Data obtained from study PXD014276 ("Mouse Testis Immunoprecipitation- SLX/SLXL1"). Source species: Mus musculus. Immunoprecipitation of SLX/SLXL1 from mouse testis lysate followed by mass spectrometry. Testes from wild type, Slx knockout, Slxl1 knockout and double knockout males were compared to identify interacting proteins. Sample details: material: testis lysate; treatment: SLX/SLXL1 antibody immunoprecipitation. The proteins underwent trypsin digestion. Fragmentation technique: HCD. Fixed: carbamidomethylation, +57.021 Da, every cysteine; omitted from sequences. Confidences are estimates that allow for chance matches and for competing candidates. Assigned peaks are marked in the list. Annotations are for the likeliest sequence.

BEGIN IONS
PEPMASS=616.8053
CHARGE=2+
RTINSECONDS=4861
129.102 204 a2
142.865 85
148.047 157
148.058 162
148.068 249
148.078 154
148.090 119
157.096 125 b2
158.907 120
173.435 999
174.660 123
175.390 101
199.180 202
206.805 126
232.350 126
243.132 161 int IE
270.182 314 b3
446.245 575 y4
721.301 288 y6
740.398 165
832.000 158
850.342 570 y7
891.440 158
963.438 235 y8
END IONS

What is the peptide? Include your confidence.
1. GVLIECDPAMK (confidence 99%)

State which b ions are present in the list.
b2 and b3.

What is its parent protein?
General transcription factor IIH subunit 5 (Gtf2h5, Q8K2X8), residues 7 to 17.